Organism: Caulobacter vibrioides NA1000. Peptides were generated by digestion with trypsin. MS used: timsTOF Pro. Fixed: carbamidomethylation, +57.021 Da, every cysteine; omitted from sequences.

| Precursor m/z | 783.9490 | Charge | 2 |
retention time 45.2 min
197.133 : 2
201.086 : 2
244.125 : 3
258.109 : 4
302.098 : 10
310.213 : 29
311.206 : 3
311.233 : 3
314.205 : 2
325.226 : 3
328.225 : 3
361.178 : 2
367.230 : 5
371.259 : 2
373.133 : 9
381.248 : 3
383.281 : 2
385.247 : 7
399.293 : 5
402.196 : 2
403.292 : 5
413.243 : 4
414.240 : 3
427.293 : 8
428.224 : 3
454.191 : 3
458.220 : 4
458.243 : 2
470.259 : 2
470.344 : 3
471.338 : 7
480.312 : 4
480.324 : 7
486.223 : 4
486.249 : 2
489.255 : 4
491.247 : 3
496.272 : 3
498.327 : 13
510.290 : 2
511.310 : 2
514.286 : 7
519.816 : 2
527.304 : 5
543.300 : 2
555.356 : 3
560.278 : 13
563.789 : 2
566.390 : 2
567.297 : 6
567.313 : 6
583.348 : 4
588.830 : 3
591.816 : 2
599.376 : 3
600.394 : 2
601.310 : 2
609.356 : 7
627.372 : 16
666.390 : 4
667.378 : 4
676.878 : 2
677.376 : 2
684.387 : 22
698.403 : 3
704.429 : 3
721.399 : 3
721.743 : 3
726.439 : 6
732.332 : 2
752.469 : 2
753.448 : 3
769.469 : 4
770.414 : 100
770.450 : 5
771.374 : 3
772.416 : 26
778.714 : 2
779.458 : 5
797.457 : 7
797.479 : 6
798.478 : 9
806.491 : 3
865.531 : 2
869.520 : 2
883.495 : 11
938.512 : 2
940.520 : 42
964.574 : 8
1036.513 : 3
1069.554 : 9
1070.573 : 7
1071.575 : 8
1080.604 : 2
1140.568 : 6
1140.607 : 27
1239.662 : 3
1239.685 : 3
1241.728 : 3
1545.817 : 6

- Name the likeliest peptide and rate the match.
  LTLVAEGLPLAQADR 99%

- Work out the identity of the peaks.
  201.086: int. AE, 258.109: int. AEG, 310.213: b3-18, 314.205: int. TLV, 328.225: b3, 361.178: y3, 381.248: int. GLPL, 399.293: a4, 427.293: b4, 480.312: b5-18, 498.327: b5, 560.278: y5, 599.376: a6, 609.356: b6-18, 627.372: b6, 666.390: b7-18, 676.878: y13(2+), 677.376: y13(2+) M+1, 684.387: b7, 770.414: y7, 779.458: b8-18, 797.479: b8, 883.495: y8, 940.520: y9, 1069.554: y10, 1140.607: y11, 1239.662: y12

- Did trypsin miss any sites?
  No, none.

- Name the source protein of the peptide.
  Glycine--tRNA ligase beta subunit (glyS, A0A0H3C804), residues 52 to 66.

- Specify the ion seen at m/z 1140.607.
  Peak at m/z 1140.607, assigned y11: the last 11 residues (AEGLPLAQADR), charge 1+.